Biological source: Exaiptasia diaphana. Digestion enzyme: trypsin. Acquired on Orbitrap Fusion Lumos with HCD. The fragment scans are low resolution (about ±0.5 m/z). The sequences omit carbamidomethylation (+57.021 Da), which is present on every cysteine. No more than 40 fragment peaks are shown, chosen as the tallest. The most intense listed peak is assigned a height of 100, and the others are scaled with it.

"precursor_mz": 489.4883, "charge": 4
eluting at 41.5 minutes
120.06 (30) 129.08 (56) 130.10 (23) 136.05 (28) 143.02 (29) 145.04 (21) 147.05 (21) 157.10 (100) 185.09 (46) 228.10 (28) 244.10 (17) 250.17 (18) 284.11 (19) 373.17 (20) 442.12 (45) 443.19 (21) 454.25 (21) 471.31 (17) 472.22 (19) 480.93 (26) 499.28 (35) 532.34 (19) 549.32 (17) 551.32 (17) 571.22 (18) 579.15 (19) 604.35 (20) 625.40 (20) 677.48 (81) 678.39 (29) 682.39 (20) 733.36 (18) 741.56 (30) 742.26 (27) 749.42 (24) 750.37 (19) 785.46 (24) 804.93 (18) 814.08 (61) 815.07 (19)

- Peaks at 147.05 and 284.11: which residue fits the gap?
  Delta = 137.06; match: histidine (H) (residue mass 137.06).

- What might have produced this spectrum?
    AIGSGSEGAQHALEEAYHK [99%]

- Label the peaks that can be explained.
  129.08,y1-H2O
136.05,imm(Y)
147.05,y1
157.10,a2
185.09,b2
284.11,y2
480.93,y8++
549.32,y9++
677.48,y12++
742.26,y13++
785.46,y14++
814.08,y15++

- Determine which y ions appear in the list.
  y1, y2, y8, y9, y12, y13, y14 and y15.

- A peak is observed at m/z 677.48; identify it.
  The identity of the m/z 677.48 peak is y12++: the last 12 residues (GAQHALEEAYHK), charge 2+.

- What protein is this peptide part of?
  Proteasome subunit alpha type (A0A913XI69), residues 169 to 187.